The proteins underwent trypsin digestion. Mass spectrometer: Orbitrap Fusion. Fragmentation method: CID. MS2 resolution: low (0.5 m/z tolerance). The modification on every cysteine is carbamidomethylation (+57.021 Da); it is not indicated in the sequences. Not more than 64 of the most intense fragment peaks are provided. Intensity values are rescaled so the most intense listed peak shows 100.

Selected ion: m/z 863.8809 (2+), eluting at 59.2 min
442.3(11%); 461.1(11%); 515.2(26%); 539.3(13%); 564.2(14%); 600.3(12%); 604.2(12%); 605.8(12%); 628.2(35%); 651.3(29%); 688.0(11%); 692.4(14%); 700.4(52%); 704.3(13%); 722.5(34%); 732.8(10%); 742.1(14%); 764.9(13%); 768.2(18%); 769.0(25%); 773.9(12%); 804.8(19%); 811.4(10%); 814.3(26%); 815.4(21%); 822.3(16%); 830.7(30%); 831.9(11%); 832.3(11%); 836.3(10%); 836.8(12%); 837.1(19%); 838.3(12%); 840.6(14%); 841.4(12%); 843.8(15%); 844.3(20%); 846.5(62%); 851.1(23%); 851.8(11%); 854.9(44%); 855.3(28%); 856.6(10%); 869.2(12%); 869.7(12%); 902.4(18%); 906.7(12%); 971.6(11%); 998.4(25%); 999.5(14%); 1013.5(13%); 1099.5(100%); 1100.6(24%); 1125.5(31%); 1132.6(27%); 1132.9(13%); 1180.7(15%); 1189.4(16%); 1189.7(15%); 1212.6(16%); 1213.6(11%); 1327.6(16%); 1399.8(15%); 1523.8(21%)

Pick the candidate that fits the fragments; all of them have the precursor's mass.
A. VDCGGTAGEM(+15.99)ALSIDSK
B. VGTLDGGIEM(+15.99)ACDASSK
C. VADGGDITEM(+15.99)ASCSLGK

Answer: C
Matching b and y ions: 1 for A, 3 for B and 13 for C.

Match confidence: confident
Labelled peaks:
515.2	b6+
564.2	y5+
600.3	a7+
628.2	b7+
651.3	y6+
704.3	y7-H2O+
722.5	y7+
814.3	y16++
854.9	prec-H2O++
869.2	y8+
998.4	y9+
999.5	y9+ M+1
1099.5	y10+
1100.6	y10+ M+1
1212.6	y11+
1213.6	y11+ M+1
1327.6	y12+
1523.8	b15+